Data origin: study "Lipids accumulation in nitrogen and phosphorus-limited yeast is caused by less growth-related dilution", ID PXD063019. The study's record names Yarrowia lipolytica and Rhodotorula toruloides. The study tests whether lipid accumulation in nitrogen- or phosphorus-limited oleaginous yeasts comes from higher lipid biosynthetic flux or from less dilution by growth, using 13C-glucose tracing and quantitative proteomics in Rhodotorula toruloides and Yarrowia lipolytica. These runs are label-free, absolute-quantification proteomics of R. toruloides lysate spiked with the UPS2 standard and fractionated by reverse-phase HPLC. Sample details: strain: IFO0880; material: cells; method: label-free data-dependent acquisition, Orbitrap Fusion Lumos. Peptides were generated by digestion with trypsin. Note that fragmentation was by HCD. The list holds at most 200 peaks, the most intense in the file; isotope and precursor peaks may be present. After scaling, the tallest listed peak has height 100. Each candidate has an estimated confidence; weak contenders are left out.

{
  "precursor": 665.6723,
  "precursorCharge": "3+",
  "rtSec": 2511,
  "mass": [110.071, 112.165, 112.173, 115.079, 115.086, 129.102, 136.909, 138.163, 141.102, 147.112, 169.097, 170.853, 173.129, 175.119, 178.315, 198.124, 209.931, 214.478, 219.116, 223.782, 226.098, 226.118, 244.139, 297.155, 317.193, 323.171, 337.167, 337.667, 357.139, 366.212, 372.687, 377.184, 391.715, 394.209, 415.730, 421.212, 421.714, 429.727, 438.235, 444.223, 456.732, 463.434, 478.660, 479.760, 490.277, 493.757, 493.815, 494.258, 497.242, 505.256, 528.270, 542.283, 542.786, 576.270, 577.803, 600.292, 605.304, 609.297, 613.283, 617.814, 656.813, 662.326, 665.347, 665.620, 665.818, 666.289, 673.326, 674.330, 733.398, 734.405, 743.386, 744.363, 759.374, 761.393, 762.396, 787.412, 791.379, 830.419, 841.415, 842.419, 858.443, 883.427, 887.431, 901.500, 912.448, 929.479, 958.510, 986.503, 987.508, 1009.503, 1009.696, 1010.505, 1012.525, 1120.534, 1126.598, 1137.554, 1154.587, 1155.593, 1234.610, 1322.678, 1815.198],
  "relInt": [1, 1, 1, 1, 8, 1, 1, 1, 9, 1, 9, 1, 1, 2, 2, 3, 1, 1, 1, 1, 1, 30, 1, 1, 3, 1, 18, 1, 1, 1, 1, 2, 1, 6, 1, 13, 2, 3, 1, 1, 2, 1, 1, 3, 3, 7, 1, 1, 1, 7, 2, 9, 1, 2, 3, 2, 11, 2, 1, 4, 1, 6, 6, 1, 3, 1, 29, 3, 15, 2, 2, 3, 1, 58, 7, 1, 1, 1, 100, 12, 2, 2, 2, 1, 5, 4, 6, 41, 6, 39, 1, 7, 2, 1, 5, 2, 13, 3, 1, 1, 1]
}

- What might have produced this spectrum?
  SRFVN(deam)GVPQPAPAPGSDAAR
Match confidence: 0.99
Lower-ranked matches: none found

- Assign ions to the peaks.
  175.12 y1, 317.19 y3, 576.27 y6, 673.33 y7, 337.17 y7^2, 744.36 y8, 372.69 y8^2, 841.42 y9, 421.21 y9^2, 912.45 y10, 456.73 y10^2, 1009.50 y11, 505.26 y11^2, 1137.55 y12, 1234.61 y13, 617.81 y13^2, 244.14 b2, 490.28 b4, 605.30 b5, 662.33 b6, 761.39 b7, 858.44 b8, 429.73 b8^2, 986.50 b9, 493.76 b9^2, 542.28 b10^2, 1154.59 b11, 577.80 b11^2, 1322.68 b13, 1120.53 y12-NH3, 609.30 y13-NH3^2, 743.39 b7-H2O, 733.40 a7, 958.51 a9, 1126.60 a11, 141.10 int(PA-CO), 169.10 int(PA), 198.12 int(PQ-CO), 226.12 int(PQ), 297.16 int(QPA), 323.17 int(PQP), 357.14 int(PGSD), 394.21 int(PQPA), 337.67 y7^2 isotope, 421.71 y9^2 isotope, 494.26 b9^2 isotope, 542.79 b10^2 isotope, 674.33 y7 isotope, 734.41 a7 isotope, 762.40 b7 isotope, 842.42 y9 isotope, 987.51 b9 isotope, 1010.51 y11 isotope, 1155.59 b11 isotope

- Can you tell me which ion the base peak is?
  The annotation at m/z 841.415 is y9, which stands for the last 9 residues (PAPGSDAAR), charge 1+.

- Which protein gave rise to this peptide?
  RHTO0S09e08174g1_1 (RHTO0S_09e08174g, A0A061B5H0, Rhodotorula toruloides), residues 113 to 132 (other genes whose proteins hold it: 1).